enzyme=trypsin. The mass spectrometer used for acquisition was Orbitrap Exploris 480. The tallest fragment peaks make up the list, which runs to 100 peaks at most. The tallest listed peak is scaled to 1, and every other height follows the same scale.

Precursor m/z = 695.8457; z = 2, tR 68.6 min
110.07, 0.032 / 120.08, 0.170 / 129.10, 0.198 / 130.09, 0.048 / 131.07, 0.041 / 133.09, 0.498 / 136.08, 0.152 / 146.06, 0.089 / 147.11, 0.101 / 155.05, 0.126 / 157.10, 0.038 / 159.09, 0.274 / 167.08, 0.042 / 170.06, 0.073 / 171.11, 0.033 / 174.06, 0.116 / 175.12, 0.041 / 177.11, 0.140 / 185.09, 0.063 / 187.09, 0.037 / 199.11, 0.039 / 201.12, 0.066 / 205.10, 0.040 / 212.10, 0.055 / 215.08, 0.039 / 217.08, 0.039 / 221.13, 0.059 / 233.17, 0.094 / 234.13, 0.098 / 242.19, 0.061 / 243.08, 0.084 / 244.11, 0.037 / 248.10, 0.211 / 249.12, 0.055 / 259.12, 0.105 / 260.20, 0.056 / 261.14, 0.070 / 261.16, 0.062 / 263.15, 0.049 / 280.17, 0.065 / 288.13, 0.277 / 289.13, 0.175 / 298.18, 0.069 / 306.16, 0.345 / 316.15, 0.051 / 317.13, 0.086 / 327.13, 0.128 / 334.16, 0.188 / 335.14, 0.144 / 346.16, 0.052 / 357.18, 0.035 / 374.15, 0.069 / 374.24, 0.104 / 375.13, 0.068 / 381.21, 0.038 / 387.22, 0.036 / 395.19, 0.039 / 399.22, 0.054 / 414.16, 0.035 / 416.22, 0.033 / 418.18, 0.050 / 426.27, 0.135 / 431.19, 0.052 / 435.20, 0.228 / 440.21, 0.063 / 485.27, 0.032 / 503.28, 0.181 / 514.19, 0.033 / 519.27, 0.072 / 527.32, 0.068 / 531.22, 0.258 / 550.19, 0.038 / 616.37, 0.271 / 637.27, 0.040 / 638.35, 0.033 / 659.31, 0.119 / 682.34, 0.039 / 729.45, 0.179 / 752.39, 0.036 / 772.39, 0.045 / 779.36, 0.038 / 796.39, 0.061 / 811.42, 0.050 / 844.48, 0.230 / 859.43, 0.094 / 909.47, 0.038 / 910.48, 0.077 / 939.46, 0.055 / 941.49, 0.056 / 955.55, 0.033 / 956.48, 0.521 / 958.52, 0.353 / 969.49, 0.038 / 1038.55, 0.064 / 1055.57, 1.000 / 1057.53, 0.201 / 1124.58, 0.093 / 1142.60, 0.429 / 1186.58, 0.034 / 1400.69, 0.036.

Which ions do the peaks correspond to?
956.48 (y8) | 306.16 (a2) | 159.09 (imm. W) | 531.22 (y4) | 435.20 (b3) | 1057.53 (y9) | 334.16 (b2) | 120.08 (imm. F) | 426.27 (internal PSLK) | 327.13 (internal PDN) | 659.31 (y5) | 859.43 (y7) | 298.18 (internal PSL) | 280.17 (internal PSL-H2O) | 939.46 (y8-NH3) | 399.22 (internal TPSL) | 772.39 (y6) | 205.10 (y1) | 187.09 (y1-H2O) | 1186.58 (b10) | 638.35 (internal PSLKPD) | 514.19 (y4-NH3)

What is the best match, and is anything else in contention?
1. WFTPSLKPDNW	firm, 99%

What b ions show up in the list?
b2, b3 and b10.